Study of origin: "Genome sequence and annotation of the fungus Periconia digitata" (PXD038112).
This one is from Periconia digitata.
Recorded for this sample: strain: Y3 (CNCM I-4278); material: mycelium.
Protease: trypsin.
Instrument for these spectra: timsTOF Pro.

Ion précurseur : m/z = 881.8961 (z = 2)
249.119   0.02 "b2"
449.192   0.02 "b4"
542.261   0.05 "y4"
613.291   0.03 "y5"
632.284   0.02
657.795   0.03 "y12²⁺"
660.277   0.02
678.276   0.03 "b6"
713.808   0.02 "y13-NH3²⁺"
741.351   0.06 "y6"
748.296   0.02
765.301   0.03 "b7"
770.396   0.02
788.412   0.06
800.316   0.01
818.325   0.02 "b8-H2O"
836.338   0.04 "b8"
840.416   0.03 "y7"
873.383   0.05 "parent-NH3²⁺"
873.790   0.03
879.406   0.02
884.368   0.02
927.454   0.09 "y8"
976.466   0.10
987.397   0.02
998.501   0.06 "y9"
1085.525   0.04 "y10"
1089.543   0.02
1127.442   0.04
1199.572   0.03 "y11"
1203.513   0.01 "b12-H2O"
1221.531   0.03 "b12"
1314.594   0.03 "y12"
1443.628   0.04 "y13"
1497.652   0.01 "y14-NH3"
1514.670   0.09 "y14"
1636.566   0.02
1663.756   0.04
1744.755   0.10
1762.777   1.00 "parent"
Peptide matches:
- TFAEDNSASVQATMYK - 99%
Mods: none; Error: -5.8 ppm; Backbone bonds with an ion: 11 of 15; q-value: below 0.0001; Protein: Uricase (PDIGIT_LOCUS13521, A0A9W4UQQ3); Location: 217-232; Protein's organism: Periconia digitata